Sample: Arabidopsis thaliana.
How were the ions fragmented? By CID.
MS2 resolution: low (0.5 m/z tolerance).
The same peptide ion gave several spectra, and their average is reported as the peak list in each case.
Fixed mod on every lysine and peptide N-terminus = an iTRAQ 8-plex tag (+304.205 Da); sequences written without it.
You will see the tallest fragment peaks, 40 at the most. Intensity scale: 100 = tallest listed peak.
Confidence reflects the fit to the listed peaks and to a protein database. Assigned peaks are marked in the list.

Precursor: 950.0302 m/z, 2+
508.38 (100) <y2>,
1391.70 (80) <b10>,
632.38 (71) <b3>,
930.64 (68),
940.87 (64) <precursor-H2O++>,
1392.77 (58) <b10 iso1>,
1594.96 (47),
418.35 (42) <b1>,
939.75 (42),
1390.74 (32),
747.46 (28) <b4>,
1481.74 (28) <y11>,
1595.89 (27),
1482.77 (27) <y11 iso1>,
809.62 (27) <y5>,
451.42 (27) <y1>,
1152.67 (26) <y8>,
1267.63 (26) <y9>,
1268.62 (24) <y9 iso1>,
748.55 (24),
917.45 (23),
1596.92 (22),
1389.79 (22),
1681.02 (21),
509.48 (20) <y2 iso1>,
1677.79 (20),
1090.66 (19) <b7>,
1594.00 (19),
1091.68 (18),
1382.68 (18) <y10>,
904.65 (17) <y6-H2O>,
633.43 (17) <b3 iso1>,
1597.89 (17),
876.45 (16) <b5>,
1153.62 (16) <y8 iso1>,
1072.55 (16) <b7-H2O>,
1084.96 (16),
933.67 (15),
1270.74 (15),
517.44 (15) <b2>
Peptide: IVDN(+0.98)ETISVDGK - high
Modified residues: deamidation on N4; Bond coverage: 8 of 11; Protein match: Glyceraldehyde-3-phosphate dehydrogenase GAPB, chloroplastic (GAPB, P25857); Location: 141-152; Taxon: Arabidopsis thaliana